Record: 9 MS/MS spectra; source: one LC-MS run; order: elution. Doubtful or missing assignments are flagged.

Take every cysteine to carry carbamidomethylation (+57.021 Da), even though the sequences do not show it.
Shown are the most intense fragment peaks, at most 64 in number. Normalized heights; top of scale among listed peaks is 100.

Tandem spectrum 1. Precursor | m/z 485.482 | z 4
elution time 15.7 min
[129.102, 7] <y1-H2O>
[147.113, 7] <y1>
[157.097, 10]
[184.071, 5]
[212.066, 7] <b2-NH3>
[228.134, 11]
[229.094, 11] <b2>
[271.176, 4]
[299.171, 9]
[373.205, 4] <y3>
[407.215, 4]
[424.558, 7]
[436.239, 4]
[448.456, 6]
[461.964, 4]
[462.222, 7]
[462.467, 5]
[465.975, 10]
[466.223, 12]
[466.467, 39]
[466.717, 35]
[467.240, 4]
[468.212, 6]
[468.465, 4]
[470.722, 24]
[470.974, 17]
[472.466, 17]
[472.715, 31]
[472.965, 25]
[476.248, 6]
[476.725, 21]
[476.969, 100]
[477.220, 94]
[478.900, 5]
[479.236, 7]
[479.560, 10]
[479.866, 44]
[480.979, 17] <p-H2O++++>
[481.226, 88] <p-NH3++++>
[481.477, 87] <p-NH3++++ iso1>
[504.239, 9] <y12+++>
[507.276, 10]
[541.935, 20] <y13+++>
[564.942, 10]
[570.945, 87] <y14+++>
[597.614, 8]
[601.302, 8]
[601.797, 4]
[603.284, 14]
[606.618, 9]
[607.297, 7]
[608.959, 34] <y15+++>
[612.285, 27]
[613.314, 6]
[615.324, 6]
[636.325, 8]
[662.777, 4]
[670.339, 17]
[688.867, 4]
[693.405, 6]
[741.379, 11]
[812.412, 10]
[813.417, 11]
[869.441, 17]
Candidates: {"NNSIQERHTDHSFPEK": "fairly high, 90%"}
Modifications: none; Elemental formula: C81H123N27O29; Share of listed intensity explained: 32%; Stretches of unproven order: Q5-F13, P14-E15

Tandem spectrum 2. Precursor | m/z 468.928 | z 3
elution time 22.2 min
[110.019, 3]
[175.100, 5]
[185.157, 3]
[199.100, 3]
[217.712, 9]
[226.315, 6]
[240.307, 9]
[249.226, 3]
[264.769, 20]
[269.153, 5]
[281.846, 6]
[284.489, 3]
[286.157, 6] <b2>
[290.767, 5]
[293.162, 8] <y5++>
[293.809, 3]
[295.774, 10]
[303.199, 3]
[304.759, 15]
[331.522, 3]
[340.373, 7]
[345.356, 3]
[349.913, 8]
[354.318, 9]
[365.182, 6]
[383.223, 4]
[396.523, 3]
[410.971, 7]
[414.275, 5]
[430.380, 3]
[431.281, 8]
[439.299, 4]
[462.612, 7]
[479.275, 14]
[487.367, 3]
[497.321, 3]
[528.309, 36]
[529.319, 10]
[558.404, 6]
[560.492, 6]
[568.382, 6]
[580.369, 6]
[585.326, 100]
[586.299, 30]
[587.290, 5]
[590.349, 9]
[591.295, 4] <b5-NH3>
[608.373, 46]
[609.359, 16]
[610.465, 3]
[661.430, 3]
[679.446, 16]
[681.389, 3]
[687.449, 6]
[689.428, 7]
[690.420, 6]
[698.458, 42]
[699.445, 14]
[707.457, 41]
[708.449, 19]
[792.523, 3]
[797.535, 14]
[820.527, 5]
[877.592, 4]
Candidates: {"ERPPQVLGPQQR": "low, 60%"}

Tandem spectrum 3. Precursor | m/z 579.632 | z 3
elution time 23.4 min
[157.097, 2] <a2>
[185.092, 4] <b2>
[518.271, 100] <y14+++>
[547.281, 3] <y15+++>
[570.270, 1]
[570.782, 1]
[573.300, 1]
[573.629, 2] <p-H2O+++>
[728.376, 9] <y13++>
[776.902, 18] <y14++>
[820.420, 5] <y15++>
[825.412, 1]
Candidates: {"PSPPAQRPWSSSGVQR": "low, 60%"}

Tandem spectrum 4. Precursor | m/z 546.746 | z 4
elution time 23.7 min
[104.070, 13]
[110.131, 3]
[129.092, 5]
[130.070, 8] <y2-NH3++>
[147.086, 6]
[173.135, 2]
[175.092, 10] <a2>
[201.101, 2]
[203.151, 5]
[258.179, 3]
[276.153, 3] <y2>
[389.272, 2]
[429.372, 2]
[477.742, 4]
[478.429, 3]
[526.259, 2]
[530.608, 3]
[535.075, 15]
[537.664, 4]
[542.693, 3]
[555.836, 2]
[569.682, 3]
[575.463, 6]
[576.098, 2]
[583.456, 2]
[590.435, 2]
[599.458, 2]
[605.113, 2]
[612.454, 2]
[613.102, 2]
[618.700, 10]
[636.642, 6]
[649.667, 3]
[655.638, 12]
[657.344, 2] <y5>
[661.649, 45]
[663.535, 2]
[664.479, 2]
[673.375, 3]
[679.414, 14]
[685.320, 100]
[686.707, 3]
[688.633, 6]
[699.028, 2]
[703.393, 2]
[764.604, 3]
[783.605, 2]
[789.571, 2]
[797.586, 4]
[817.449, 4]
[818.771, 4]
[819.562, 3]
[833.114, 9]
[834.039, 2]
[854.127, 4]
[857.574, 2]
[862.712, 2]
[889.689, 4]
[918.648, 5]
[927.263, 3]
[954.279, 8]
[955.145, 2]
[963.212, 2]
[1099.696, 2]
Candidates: {"MAEELRQEQDHCMHLEK": "low, 60%"}

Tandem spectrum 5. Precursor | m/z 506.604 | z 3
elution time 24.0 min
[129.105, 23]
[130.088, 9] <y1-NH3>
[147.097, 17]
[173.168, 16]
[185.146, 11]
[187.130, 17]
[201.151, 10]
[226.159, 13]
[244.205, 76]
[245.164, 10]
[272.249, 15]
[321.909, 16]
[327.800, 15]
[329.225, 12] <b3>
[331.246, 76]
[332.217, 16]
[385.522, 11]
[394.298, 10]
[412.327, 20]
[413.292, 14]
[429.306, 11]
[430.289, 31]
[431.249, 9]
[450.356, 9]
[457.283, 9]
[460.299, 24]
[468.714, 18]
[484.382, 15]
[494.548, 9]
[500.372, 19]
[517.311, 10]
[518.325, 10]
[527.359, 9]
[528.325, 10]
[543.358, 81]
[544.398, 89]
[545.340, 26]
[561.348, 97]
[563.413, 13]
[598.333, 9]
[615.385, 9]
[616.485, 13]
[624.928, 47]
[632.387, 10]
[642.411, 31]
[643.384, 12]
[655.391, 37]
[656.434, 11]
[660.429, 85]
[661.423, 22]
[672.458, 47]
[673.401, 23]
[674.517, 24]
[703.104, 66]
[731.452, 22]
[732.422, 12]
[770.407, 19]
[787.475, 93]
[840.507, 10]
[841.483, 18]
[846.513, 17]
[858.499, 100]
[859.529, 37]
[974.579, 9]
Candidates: {"KTVMTVADQNVSPK": "low, 60%"}

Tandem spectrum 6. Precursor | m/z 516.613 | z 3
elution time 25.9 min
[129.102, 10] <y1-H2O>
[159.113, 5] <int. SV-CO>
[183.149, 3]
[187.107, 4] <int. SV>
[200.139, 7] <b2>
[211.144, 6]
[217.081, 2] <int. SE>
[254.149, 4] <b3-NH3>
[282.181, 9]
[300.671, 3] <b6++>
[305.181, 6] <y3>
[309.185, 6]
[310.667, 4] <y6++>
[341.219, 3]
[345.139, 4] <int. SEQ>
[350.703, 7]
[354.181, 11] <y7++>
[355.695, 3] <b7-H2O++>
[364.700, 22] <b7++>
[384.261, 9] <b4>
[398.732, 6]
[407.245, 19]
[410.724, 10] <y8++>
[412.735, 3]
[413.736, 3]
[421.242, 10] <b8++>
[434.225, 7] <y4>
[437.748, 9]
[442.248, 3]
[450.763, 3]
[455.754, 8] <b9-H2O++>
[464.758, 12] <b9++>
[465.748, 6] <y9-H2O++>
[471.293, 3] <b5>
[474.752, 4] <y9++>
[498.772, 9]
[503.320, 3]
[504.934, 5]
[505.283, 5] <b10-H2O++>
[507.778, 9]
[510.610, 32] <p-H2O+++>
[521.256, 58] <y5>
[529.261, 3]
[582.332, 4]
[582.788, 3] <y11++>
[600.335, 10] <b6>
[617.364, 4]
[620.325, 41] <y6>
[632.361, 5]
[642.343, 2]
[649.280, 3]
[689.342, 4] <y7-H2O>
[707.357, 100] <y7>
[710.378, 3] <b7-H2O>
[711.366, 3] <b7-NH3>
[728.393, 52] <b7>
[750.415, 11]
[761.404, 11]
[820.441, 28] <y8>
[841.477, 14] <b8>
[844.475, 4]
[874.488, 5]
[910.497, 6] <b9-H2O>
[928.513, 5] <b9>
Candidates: {"AKALSEQLSVSEGTK": "high, 99%"}
Modifications: none; Elemental formula: C65H114N18O25; Share of listed intensity explained: 77%; Stretches of unproven order: A1-K2, A3-L4, G13-K15

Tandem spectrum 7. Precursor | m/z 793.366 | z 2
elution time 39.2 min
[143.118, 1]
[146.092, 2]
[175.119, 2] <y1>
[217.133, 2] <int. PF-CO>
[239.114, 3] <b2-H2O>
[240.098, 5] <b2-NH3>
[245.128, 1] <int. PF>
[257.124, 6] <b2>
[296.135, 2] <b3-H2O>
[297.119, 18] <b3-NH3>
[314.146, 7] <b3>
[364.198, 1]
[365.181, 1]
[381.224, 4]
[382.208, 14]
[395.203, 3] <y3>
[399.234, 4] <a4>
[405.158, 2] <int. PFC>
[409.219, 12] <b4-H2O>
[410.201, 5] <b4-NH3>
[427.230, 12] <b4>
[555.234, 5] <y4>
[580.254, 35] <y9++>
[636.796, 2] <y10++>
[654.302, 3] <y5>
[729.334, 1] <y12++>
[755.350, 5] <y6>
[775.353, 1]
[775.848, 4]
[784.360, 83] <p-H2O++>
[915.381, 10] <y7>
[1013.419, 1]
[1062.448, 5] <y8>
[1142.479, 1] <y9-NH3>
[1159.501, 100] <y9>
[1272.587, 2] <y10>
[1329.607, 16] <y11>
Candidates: {"QQGLPFCTVCGYR": "high, 99%"}
Modifications: only the fixed ones; Elemental formula: C68H104N20O20S2; Share of listed intensity explained: 92%; Stretches of unproven order: G11-Y12

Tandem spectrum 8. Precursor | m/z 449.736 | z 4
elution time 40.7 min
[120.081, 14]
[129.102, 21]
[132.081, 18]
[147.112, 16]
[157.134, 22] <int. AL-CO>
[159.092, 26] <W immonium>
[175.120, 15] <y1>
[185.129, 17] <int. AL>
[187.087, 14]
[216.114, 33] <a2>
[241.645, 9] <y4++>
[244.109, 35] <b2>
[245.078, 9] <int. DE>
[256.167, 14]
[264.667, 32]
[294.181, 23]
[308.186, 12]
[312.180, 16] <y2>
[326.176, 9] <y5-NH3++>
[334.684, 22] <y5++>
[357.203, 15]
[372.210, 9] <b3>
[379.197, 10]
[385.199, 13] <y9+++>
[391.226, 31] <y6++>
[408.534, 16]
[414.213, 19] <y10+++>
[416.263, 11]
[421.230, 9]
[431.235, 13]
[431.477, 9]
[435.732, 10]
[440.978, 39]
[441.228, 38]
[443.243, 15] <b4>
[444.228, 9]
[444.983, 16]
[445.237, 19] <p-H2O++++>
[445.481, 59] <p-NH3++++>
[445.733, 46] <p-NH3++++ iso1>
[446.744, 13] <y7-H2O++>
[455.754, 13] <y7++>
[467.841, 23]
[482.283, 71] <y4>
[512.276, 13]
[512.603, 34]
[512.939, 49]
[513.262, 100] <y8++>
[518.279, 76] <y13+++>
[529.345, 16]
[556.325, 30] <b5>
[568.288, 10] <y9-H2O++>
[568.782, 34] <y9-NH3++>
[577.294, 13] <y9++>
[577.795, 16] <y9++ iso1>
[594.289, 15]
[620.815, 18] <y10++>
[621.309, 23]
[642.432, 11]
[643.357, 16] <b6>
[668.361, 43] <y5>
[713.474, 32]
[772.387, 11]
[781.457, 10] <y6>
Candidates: {"GWKALSQDELWGLHR": "high, 99%"}
Modifications: none; Elemental formula: C82H122N24O22; Share of listed intensity explained: 60%; Stretches of unproven order: G1-W2, G12-L13

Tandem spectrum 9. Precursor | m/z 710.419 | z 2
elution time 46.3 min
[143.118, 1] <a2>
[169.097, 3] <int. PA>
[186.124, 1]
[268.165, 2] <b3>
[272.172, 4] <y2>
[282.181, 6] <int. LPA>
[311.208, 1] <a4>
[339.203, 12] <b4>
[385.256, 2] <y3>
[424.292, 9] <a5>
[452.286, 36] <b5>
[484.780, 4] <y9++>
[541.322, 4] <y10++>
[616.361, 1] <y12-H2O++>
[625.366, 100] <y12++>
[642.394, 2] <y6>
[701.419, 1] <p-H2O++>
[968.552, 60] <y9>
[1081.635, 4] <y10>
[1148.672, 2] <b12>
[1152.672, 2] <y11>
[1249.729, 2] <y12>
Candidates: {"GLPALPTQSGLLPR": "high, 99%"}
Modifications: none; Elemental formula: C64H110N18O18; Share of listed intensity explained: 100%; Stretches of unproven order: G1-L2, P6-Q8, S9-L11, P13-R14

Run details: Resource study generating reference LC-MS/MS spectra for synthetic tryptic peptides covering nearly all canonical human gene products. Peptide pools are measured with different fragmentation schemes; there are no biological conditions. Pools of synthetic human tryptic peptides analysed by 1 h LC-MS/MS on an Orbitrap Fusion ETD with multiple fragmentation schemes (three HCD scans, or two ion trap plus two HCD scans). Sample conditions: run type: standard. Dissociation method: HCD. These are synthetic peptides, not a digest.